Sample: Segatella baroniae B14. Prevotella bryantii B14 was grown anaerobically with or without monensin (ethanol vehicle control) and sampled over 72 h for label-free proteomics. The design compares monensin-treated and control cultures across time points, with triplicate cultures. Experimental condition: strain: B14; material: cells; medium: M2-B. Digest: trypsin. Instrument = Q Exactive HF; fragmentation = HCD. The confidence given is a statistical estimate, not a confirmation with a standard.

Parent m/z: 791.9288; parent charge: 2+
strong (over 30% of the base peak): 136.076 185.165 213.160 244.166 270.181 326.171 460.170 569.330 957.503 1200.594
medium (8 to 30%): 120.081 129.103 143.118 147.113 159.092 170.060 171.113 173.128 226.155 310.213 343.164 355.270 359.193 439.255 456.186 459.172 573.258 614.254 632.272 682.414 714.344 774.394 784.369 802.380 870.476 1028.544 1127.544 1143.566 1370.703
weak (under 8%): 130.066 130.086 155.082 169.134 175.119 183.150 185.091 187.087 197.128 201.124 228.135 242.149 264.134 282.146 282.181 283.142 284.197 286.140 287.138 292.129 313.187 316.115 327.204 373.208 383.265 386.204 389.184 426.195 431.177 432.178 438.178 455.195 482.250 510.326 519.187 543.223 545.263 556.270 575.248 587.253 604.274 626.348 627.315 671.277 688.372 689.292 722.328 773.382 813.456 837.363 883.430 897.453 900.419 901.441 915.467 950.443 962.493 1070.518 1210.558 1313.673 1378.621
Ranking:
#1 VLGIGDASGMLPIDPK	confident, 99%
Mods: none; Chemical formula: C70H119N17O22S; Precursor mass error: -0.4 ppm; Intensity explained: 61%; Bond coverage: 13 of 15; Precursor neutral mass: 1581.843 Da; Residues whose order the peaks leave open: V1-L2, P12-I13
Peak annotations: 147.113 -> y1 | 244.166 -> y2 | 359.193 -> y3 | 569.330 -> y5 | 682.414 -> y6 | 813.456 -> y7 | 870.476 -> y8 | 957.503 -> y9 | 1028.544 -> y10 | 1143.566 -> y11 | 1200.594 -> y12 | 1313.673 -> y13 | 1370.703 -> y14 | 213.160 -> b2 | 270.181 -> b3 | 383.265 -> b4 | 626.348 -> b7 | 901.441 -> b10 | 129.103 -> y1-H2O | 130.086 -> y1-NH3 | 226.155 -> y2-H2O | 883.430 -> b10-H2O | 185.165 -> a2 | 355.270 -> a4 | 143.118 -> internal LG-CO | 171.113 -> internal LG | 228.135 -> internal GIG | 284.197 -> internal LGI | 286.140 -> internal IGD | 326.171 -> internal PID | 343.164 -> internal GIGD | 389.184 -> internal SGML | 439.255 -> internal LPID